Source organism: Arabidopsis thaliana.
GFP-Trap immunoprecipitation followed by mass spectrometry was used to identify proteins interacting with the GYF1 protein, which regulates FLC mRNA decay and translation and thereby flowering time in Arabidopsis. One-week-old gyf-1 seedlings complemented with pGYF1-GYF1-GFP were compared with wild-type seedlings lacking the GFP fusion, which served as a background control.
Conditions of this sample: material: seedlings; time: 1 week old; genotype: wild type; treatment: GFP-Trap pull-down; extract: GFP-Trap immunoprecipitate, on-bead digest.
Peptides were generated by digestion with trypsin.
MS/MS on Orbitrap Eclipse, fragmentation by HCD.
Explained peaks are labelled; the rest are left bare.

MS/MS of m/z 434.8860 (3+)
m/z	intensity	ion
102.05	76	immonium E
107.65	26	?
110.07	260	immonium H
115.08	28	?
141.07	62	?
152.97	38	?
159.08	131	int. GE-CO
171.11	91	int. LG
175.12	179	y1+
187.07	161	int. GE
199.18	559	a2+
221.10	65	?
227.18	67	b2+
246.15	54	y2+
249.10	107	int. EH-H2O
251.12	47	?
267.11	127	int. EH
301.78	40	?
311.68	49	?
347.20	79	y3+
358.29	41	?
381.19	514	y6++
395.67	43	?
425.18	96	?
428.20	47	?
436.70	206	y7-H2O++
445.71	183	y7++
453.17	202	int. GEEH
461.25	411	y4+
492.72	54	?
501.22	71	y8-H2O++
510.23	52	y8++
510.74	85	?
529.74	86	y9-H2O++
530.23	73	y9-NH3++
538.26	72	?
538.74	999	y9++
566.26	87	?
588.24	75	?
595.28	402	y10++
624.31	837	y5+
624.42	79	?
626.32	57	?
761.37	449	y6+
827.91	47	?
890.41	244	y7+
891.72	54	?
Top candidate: ILGEEHYNTAR
Reliability: 99%
Calculated monoisotopic mass: 1301.6364 Da
Bonds covered: 10 of 10
Precursor neutral mass: 1301.636 Da
Specificity: one end was not made by the enzyme
Order taken from the database: none